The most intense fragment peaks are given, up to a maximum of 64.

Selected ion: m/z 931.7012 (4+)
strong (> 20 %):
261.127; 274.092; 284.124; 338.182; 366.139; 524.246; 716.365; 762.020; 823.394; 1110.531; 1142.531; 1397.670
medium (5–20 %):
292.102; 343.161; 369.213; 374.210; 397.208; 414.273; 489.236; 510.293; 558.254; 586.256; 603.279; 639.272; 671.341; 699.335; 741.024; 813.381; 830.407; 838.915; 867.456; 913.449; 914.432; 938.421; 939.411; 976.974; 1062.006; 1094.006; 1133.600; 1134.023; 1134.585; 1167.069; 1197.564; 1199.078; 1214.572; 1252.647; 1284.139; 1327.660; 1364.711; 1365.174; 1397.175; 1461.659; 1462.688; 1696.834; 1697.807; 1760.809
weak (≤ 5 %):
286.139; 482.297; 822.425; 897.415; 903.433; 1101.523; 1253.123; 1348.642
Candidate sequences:
1. M[+15.9949]LLDNINTPEGIIPSM[+15.9949]FEPEREKVDAIDGEYR (prob. 99%)
Theoretical neutral mass: 3722.7808 Da
Matched intensity: 76%
Cleavages seen: 20 of 31
Measured neutral mass: 3722.776 Da
Peak labels: 338.182 = y2, 524.246 = y4, 639.272 = y5, 823.394 = y7, 938.421 = y8, 838.915 = y14++, 903.433 = y15++, 976.974 = y16++, 1094.006 = y18++, 1142.531 = y19++, 762.020 = y19+++, 1199.078 = y20++, 1348.642 = y23++, 1397.175 = y24++, 261.127 = b2, 374.210 = b3, 489.236 = b4, 603.279 = b5, 716.365 = b6, 830.407 = b7, 1214.572 = b11, 1327.660 = b12, 1062.006 = y18-CH4SO++, 1110.531 = y19-CH4SO++, 1134.023 = y19-NH3++, 1167.069 = y20-CH4SO++, 1365.174 = y24-CH4SO++, 586.256 = b5-NH3, 699.335 = b6-NH3, 813.381 = b7-NH3, 867.456 = b8-CH4SO, 913.449 = b8-H2O, 914.432 = b8-NH3, 284.124 = int PEG, 286.139 = int VDA, 343.161 = int LDN, 397.208 = int PEGI, 510.293 = int PEGII, 1397.670 = y24++ isotope

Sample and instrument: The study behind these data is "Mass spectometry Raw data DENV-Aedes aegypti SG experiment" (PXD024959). Species in the dataset: Aedes aegypti and Dengue virus. Proteins were cut into peptides with trypsin.